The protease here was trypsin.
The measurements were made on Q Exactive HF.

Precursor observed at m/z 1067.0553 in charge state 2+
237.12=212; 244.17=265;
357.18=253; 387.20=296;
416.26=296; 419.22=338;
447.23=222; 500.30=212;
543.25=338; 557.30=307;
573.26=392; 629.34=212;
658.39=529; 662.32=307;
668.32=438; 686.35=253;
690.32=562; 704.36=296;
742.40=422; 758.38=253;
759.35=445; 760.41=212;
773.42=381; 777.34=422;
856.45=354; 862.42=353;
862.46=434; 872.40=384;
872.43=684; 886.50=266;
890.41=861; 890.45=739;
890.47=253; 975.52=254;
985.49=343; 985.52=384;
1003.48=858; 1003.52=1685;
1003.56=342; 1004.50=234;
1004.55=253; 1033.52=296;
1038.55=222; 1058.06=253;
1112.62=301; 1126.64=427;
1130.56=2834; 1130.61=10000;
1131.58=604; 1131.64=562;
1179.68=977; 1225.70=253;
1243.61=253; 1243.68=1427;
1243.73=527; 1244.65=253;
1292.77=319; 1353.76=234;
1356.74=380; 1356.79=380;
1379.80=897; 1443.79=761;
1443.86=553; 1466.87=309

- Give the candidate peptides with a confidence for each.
  FGLEGGESLIPM(ox)LDELIQR (99%)

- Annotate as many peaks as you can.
  - y3, 416.26
- y5, 658.39
- y6, 773.42
- y7, 886.50
- y9, 1130.61
- y10, 1243.68
- y11, 1356.74
- y12, 1443.79
- b4, 447.23
- b7, 690.32
- b8, 777.34
- b9, 890.41
- b10, 1003.52
- y10-CH4SO, 1179.68
- y11-CH4SO, 1292.77
- y12-CH4SO, 1379.80
- b6-H2O, 543.25
- b8-H2O, 759.35
- b9-H2O, 872.40
- b10-H2O, 985.49
- a7, 662.32
- a10, 975.52
- parent-H2O^2, 1058.06